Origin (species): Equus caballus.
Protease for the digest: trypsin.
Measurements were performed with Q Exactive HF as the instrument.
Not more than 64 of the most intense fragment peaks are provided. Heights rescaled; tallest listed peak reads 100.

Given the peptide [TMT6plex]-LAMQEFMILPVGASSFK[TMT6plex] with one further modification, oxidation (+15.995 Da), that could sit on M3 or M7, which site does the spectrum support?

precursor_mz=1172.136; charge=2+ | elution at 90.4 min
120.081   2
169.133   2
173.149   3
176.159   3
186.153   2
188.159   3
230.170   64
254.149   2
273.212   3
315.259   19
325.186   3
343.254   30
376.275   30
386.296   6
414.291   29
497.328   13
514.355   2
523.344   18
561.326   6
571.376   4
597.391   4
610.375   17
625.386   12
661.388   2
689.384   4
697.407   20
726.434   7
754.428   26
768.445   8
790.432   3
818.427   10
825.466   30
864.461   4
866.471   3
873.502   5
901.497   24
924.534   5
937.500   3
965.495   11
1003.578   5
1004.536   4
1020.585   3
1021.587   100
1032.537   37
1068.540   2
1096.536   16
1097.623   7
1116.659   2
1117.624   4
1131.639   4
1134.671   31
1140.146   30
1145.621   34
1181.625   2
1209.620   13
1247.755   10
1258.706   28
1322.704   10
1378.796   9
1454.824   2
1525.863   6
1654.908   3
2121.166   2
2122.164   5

The modified site is M3, giving [TMT6plex]-LAM[Oxidation]QEFMILPVGASSFK[TMT6plex]. Checked against b_3 at 561.326, b_5 at 818.427 and y_11 at 1378.796: M3 fits, no fit for M7.

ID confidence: very high, 99%
Fragment annotation: 376.275 -> y_1 +K[TMT6plex], 523.344 -> y_2 +F, 610.375 -> y_3 +S, 697.407 -> y_4 +S, 768.445 -> y_5 +A, 825.466 -> y_6 +G, 924.534 -> y_7 +V, 1021.587 -> y_8 +P, 1134.671 -> y_9 +L, 1247.755 -> y_10 +I, 1378.796 -> y_11 +M, 1525.863 -> y_12 +F, 1654.908 -> y_13 +E, 343.254 -> b_1 +[TMT6plex]-L, 414.291 -> b_2 +A, 561.326 -> b_3 +M[Oxidation], 689.384 -> b_4 +Q, 818.427 -> b_5 +E, 965.495 -> b_6 +F, 1096.536 -> b_7 +M, 1209.620 -> b_8 +I, 1322.704 -> b_9 +L, 1003.578 -> y_8-H2O, 1116.659 -> y_9-H2O, 754.428 -> y_12-H2O²⁺, 497.328 -> b_3-CH4SO, 625.386 -> b_4-CH4SO, 901.497 -> b_6-CH4SO, 1032.537 -> b_7-CH4SO, 1145.621 -> b_8-CH4SO, 1258.706 -> b_9-CH4SO, 1454.824 -> b_11-CH4SO, 315.259 -> a_1, 386.296 -> a_2, 661.388 -> a_4, 790.432 -> a_5, 937.500 -> a_6, 1068.540 -> a_7, 1181.625 -> a_8, 1140.146 -> prec-CH4SO²⁺, 254.149 -> int PVG, 325.186 -> int PVGA, 120.081 -> F immonium, 230.170 -> intact tag